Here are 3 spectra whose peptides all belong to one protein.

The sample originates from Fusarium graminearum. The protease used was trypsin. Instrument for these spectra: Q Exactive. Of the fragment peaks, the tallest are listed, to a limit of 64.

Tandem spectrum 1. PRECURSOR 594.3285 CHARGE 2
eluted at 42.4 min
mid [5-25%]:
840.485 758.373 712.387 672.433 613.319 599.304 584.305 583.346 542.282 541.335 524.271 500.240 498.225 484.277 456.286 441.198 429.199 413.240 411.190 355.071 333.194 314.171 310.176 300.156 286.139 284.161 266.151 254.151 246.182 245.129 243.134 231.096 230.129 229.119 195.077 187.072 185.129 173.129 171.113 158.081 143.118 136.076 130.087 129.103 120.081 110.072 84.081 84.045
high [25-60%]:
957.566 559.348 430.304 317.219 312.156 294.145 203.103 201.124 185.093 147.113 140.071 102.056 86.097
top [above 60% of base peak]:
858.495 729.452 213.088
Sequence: ETVEGLELAVK [very strong, 99%]
Labelled peaks:
- 147.11: y1+
- 246.18: y2+
- 317.22: y3+
- 430.30: y4+
- 559.35: y5+
- 672.43: y6+
- 729.45: y7+
- 858.50: y8+
- 957.57: y9+
- 231.10: b2+
- 129.10: y1-H2O+
- 130.09: y1-NH3+
- 541.34: y5-H2O+
- 840.49: y8-H2O+
- 213.09: b2-H2O+
- 312.16: b3-H2O+
- 441.20: b4-H2O+
- 498.23: b5-H2O+
- 102.06: a1+
- 203.10: a2+
- 143.12: internal-GL-CO
- 171.11: internal-GL
- 173.13: internal-TV-CO
- 185.13: internal-LA
- 187.07: internal-EG
- 201.12: internal-TV
- 229.12: internal-VE
- 243.13: internal-LE
- 286.14: internal-VEG
- 300.16: internal-EGL
- 314.17: internal-ELA
- 413.24: internal-GLEL
- 429.20: internal-EGLE
- 84.05: imm(E-H2O)
- 84.08: imm(K-NH3)
- 86.10: imm(L/I)

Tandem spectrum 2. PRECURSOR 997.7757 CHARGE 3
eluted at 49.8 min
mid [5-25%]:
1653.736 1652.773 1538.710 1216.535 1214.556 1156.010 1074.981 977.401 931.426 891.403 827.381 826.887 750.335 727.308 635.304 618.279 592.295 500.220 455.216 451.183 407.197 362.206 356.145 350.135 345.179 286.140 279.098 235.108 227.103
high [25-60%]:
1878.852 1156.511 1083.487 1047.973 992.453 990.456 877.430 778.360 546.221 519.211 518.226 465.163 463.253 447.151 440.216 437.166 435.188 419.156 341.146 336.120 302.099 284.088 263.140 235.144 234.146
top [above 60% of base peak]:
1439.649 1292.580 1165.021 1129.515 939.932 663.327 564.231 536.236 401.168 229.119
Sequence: VEGDYVYADTPENVFYHDVDAETQSK [very strong, 99%]
Labelled peaks:
- 234.15: y2+
- 362.21: y3+
- 463.25: y4+
- 592.30: y5+
- 663.33: y6+
- 778.36: y7+
- 877.43: y8+
- 992.45: y9+
- 1129.52: y10+
- 1292.58: y11+
- 1439.65: y12+
- 1538.71: y13+
- 1652.77: y14+
- 826.89: y14++
- 891.40: y15++
- 1878.85: y16+
- 939.93: y16++
- 990.46: y17++
- 1047.97: y18++
- 1083.49: y19++
- 1214.56: y21++
- 229.12: b2+
- 286.14: b3+
- 401.17: b4+
- 564.23: b5+
- 345.18: y3-NH3+
- 931.43: y16-NH3++
- 1074.98: y19-NH3++
- 1156.51: y20-NH3++
- 546.22: b5-H2O+
- 1156.01: b20-H2O++
- 536.24: a5+
- 227.10: internal-PE
- 235.11: internal-YA
- 235.14: internal-YV-CO
- 263.14: internal-YV
- 279.10: internal-DY
- 284.09: internal-EGD-H2O
- 302.10: internal-EGD
- 336.12: internal-GDY
- 341.15: internal-PEN
- 350.14: internal-YAD
- 435.19: internal-GDYV
- 440.22: internal-PENV
- 451.18: internal-YADT
- 465.16: internal-EGDY
- 827.38: y14++ M+1

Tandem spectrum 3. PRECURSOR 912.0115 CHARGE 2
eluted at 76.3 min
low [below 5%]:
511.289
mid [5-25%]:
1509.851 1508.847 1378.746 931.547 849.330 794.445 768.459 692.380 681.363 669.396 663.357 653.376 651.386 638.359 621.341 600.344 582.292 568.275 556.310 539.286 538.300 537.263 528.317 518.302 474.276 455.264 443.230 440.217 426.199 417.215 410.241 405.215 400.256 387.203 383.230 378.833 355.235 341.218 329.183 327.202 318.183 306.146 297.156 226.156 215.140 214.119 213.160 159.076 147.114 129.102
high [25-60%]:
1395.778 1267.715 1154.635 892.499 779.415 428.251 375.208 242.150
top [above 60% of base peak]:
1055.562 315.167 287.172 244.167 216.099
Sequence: TGGVIQLVYLSAFVMPK [very strong, 99%]
Labelled peaks:
- 147.11: y1+
- 244.17: y2+
- 375.21: y3+
- 474.28: y4+
- 621.34: y5+
- 692.38: y6+
- 779.42: y7+
- 892.50: y8+
- 1055.56: y9+
- 1154.64: y10+
- 1267.72: y11+
- 1395.78: y12+
- 1508.85: y13+
- 159.08: b2+
- 216.10: b3+
- 315.17: b4+
- 428.25: b5+
- 556.31: b6+
- 669.40: b7+
- 768.46: b8+
- 129.10: y1-H2O+
- 226.16: y2-H2O+
- 1378.75: y12-NH3+
- 297.16: b4-H2O+
- 410.24: b5-H2O+
- 538.30: b6-H2O+
- 539.29: b6-NH3+
- 651.39: b7-H2O+
- 287.17: a4+
- 400.26: a5+
- 528.32: a6+
- 213.16: internal-VI
- 214.12: internal-GGV
- 242.15: internal-IQ
- 306.15: internal-SAF
- 318.18: internal-AFV
- 327.20: internal-GGVI
- 341.22: internal-VIQ
- 355.24: internal-IQL
- 405.22: internal-SAFV
- 1509.85: y13+ M+1

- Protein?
  AB hydrolase-1 domain-containing protein (FUG_LOCUS35217, A0A2H3FKL3, Gibberella zeae).

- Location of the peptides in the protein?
  TGGVIQLVYLSAFVMPK (102-118), VEGDYVYADTPENVFYHDVDAETQSK (136-161), ETVEGLELAVK (233-243).

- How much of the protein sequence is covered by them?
  22% of the sequence (54 out of 251 residues).